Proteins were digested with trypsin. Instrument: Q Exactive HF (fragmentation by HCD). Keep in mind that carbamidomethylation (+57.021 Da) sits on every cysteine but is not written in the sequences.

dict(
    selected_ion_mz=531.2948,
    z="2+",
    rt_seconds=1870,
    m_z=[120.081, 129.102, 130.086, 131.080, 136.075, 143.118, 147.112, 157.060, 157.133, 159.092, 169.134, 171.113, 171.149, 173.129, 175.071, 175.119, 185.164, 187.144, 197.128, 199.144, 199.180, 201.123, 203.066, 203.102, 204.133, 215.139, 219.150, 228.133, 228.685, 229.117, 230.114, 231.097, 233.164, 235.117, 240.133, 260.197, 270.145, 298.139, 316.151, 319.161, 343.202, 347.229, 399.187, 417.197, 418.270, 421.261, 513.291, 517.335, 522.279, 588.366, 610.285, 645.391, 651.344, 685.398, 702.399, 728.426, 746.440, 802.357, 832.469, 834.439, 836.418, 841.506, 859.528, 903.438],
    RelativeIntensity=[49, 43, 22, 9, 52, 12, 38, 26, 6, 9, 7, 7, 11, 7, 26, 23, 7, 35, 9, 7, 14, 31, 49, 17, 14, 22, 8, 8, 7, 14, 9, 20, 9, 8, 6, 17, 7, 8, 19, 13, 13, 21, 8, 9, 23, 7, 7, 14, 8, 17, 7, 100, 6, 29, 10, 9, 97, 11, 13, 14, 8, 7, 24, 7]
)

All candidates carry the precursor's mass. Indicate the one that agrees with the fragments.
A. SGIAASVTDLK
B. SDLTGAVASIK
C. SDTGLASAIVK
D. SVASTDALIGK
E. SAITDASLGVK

The peptide is SDLTGAVASIK (B). The number of matched b and y ions is 2 for A, 12 for B, 5 for C, 2 for D and 1 for E.

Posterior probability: 99%
What each peak is: y1 at 147.112, y2 at 260.197, y3 at 347.229, y4 at 418.270, y5 at 517.335, y6 at 588.366, y7 at 645.391, y8 at 746.440, y9 at 859.528, b2 at 203.066, b3 at 316.151, b4 at 417.197, y1-H2O at 129.102, y1-NH3 at 130.086, y8-H2O at 728.426, y9-H2O at 841.506, y9-H2O++ at 421.261, b3-H2O at 298.139, b4-H2O at 399.187, a2 at 175.071, int. AV-CO at 143.118, int. AV at 171.113, int. SI-CO at 173.129, int. LT-CO at 187.144, int. LT-H2O at 197.128, int. SI at 201.123, int. LT at 215.139, int. GAV at 228.133, int. DL at 229.117, int. TGA at 230.114